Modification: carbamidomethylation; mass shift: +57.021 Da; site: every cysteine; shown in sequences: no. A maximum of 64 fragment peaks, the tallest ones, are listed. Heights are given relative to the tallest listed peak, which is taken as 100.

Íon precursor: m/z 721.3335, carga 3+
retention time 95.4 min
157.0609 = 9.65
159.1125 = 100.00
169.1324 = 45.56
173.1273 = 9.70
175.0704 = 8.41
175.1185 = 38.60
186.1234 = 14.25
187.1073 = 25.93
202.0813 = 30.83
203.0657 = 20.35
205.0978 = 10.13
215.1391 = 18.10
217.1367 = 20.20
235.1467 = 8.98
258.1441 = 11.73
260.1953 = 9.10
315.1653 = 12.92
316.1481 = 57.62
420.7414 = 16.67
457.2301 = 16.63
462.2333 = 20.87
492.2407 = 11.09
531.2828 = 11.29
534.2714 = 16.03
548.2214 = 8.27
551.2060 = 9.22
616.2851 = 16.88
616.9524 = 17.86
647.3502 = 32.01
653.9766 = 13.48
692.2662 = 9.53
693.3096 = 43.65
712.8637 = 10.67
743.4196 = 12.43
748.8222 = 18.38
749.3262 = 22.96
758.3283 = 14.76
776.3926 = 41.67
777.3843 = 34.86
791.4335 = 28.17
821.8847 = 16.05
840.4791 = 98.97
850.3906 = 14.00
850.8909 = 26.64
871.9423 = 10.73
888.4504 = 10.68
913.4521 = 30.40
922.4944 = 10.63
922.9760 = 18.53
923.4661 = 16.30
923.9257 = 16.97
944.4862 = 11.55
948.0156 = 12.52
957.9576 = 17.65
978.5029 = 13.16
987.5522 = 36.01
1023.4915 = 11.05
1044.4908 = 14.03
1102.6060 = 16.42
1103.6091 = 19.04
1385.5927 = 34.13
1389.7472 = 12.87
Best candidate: SDIFGKEPDEMHELIMDR, 99%
Error: -1.5 ppm; Matched intensity: 43%; Cleavages seen: 11 of 17; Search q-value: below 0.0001; From protein: Protein translocase subunit SecA (secA, A0ABM5M1H7); Organism: Bacillus atrophaeus
Fragment matches:
  316.1481 b3
  693.3096 y11^2
  776.3926 y6
  175.1185 y1
  777.3843 b7
  1385.5927 y11
  647.3502 y5
  913.4521 y7
  850.8909 y14^2 M+1
  749.3262 b13-H2O^2
  462.2333 int FGKE
  203.0657 b2
  748.8222 y12-H2O^2
  923.9257 y15^2
  616.2851 y15^3
  457.2301 y7^2
  821.8847 y13^2
  534.2714 y4
  758.3283 b13^2
  1044.4908 y8
  850.3906 y14^2
  653.9766 y16^3
  315.1653 int GKE
  175.0704 a2

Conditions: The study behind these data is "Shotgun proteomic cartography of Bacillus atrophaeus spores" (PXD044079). Sampled organism(s): Bacillus atrophaeus ATCC 9372. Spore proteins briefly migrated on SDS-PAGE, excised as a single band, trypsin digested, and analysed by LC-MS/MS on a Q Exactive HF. The sample: strain: ATCC 9372; material: spores; extract: SDS-PAGE single band, trypsin digest. Proteins were digested with trypsin. Recorded on Q Exactive HF.